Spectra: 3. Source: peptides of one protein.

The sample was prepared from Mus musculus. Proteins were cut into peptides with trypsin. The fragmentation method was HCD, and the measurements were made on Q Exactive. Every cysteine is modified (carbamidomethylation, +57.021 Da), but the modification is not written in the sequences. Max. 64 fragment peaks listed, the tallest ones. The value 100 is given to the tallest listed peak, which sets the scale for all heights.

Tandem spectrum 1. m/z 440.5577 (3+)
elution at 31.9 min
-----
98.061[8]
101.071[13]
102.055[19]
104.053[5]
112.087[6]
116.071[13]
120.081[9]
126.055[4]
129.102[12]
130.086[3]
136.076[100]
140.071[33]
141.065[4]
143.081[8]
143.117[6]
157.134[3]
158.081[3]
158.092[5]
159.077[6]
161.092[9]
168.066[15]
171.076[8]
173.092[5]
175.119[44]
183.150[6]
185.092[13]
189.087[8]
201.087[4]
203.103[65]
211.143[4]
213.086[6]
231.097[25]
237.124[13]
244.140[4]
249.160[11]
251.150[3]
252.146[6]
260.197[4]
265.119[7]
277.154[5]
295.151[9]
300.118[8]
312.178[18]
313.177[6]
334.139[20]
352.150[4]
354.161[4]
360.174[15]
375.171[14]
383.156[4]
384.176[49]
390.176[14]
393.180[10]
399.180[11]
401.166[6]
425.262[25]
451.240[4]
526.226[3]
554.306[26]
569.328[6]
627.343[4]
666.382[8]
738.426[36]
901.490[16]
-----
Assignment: TESTYLAEIHR, 0.99
Assignments: {"y1": 175.119, "y2": 312.178, "y3": 425.262, "y4": 554.306, "y5++": 313.177, "y6": 738.426, "y7": 901.490, "b2": 231.097, "y1-NH3": 158.092, "y2-NH3": 295.151, "b2-H2O": 213.086, "b3-H2O": 300.118, "b4-H2O": 401.166, "a2": 203.103, "internal ST-CO": 161.092, "internal ST-H2O": 171.076, "internal AE-CO": 173.092, "internal ST": 189.087, "internal AE": 201.087, "internal TY-CO": 237.124, "internal YL-CO": 249.160, "internal IH": 251.150, "internal TY": 265.119, "internal YL": 277.154, "internal STY-H2O": 334.139, "internal STY": 352.150, "imm(E)": 102.055, "imm(R-NH3)": 112.087, "imm(Y)": 136.076}

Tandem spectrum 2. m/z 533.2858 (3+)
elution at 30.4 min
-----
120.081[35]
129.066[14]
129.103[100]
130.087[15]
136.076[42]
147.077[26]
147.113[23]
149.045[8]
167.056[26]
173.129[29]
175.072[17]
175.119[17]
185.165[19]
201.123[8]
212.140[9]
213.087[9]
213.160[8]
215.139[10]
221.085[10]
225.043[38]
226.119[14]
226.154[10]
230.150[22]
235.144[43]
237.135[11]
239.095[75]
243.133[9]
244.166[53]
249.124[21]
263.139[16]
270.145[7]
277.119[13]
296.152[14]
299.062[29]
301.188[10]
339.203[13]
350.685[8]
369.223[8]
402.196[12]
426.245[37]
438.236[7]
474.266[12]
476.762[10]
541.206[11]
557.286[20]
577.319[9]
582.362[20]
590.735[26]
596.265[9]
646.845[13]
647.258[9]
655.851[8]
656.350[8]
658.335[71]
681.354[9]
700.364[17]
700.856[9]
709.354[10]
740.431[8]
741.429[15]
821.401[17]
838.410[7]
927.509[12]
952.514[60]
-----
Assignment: SSIETKPDASPQLPK, 0.99
Assignments: {"y1": 147.113, "y2": 244.166, "y5": 582.362, "y7": 740.431, "y9": 952.514, "y9++": 476.762, "y12++": 655.851, "b2": 175.072, "y1-H2O": 129.103, "y1-NH3": 130.087, "y2-H2O": 226.154, "y12-H2O++": 646.845, "b3-H2O": 270.145, "a2": 147.077, "internal PQL": 339.203, "internal PDASPQ": 596.265, "y12++ iso1": 656.350}

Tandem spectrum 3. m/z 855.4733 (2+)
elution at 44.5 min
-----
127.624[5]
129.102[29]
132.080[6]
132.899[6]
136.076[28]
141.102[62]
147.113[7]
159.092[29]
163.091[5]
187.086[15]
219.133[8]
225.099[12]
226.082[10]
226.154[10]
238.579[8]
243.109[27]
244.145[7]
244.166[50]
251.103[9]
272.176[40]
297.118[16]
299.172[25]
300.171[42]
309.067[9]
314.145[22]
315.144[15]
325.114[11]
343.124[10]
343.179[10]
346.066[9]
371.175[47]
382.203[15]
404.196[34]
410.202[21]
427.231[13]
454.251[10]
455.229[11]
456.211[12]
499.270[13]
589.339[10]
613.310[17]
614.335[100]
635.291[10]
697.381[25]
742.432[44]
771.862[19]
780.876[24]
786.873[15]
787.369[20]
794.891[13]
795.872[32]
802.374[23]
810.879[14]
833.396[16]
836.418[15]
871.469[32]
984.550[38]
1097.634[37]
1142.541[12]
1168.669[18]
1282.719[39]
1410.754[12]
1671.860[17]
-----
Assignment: LWQNALLEKPLCPK, 0.99
Assignments: {"y1": 147.113, "y2": 244.166, "y3": 404.196, "y5": 614.335, "y6": 742.432, "y7": 871.469, "y8": 984.550, "y9": 1097.634, "y10": 1168.669, "y11": 1282.719, "b2": 300.171, "b5": 613.310, "y1-H2O": 129.102, "y2-H2O": 226.154, "y4-H2O": 499.270, "y7-H2O++": 427.231, "y12-NH3++": 697.381, "a2": 272.176, "internal QN": 243.109, "internal NAL": 299.172, "internal QNA": 314.145, "internal WQ": 315.144, "internal PLC": 371.175, "imm(W)": 159.092}

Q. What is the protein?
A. Protein Aster-B (Gramd1b, Q80TI0).

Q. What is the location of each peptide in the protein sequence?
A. LWQNALLEKPLCPK (199-212), SSIETKPDASPQLPK (265-279), TESTYLAEIHR (538-548).

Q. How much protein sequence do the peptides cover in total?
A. 5% (40 of 738 residues).